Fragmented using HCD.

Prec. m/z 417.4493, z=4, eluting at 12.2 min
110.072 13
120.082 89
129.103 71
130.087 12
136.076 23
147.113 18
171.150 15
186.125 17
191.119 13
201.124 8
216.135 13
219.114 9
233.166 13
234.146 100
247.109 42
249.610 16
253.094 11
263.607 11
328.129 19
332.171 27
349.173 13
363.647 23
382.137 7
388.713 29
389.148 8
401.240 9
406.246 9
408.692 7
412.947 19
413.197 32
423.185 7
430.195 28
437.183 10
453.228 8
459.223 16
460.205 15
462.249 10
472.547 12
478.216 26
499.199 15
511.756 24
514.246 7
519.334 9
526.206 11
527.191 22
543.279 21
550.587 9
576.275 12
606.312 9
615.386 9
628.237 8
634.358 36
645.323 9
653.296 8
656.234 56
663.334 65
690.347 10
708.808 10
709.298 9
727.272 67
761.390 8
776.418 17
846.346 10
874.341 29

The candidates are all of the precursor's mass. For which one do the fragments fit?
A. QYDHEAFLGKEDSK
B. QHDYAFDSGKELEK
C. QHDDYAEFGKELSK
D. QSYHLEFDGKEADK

Candidate A. b and y ions matched in the spectrum: 11 for A, 2 for B, 2 for C and 2 for D.

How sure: 0.99
Peak assignments: 147.113 y(1), 234.146 y(2), 349.173 y(3), 478.216 y(4), 606.312 y(5), 663.334 y(6), 332.171 y(6)^2, 776.418 y(7), 388.713 y(7)^2, 462.249 y(8)^2, 459.223 y(12)^3, 129.103 y(1)-H2O, 130.087 y(1)-NH3, 216.135 y(2)-H2O, 460.205 y(4)-H2O, 645.323 y(6)-H2O, 389.148 b(3)-H2O, 526.206 b(4)-H2O, 527.191 b(4)-NH3, 263.607 b(4)-H2O^2, 656.234 b(5)-NH3, 328.129 b(5)-H2O^2, 727.272 b(6)-NH3, 363.647 b(6)-H2O^2, 874.341 b(7)-NH3, 437.183 b(7)-H2O^2, 708.808 b(12)-NH3^2, 412.947 precursor-H2O^4, 413.197 precursor-NH3^4, 186.125 GK internal, 191.119 AF-CO internal, 219.114 AF internal, 253.094 DH internal, 382.137 DHE internal, 430.195 GKED internal, 110.072 immonium H, 120.082 immonium F, 136.076 immonium Y